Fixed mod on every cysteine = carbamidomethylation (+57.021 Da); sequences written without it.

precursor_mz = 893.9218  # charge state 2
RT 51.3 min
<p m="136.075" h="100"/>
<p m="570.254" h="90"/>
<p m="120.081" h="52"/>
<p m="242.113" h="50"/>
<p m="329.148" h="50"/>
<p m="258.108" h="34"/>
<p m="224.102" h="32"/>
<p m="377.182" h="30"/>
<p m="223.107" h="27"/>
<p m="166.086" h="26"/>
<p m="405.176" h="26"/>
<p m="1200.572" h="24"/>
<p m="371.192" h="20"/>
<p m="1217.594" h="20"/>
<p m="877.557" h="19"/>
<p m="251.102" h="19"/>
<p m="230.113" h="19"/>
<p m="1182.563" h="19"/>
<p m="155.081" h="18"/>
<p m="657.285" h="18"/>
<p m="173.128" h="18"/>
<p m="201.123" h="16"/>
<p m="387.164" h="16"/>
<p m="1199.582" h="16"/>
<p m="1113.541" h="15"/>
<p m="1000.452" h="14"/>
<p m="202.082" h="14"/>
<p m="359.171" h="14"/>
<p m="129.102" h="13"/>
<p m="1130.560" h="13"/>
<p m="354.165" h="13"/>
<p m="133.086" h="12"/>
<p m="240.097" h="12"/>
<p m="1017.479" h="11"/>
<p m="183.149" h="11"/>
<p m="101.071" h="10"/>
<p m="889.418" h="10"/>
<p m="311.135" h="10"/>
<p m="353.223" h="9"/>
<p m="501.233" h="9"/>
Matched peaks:
| m/z | ion |
|---|---|
| 166.09 | y1 +F |
| 329.15 | y2 +Y |
| 570.25 | y5 +PGS |
| 657.29 | y6 +S |
| 258.11 | b2 +QE |
| 371.19 | b3 +L |
| 889.42 | b7 |
| 1017.48 | b8 +Q |
| 1130.56 | b9 +L |
| 1217.59 | b10 +S |
| 240.10 | b2-H2O |
| 354.17 | b3-NH3 |
| 501.23 | b4-NH3 |
| 1000.45 | b8-NH3 |
| 1113.54 | b9-NH3 |
| 1199.58 | b10-H2O |
| 1200.57 | b10-NH3 |
| 101.07 | a1 |
| 230.11 | a2 |
| 155.08 | PG internal |
| 173.13 | LS-CO internal |
| 201.12 | LS internal |
| 223.11 | SY-CO internal |
| 224.10 | SPG-H2O internal |
| 242.11 | SPG internal |
| 251.10 | SY internal |
| 405.18 | PGSY internal |
| 120.08 | imm. F |
| 136.08 | imm. Y |
Peptide: QELFFSHQLSPGSYF (confident)
Mass error: -4.0 ppm | Matched intensity: 82% | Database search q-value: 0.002 | Order not fixed by the main ion series: Q1-E2, F4-H7, P11-S13

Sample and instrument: Origin (species): Arabidopsis thaliana. Sample details: material: anthers; time: flower stage 12-15; genotype: QQS overexpression (35S:QQS-Flag); extract: anti-FLAG immunoprecipitation. Proteins were proteolysed with trypsin. The spectra come from LTQ, and fragmentation was by HCD.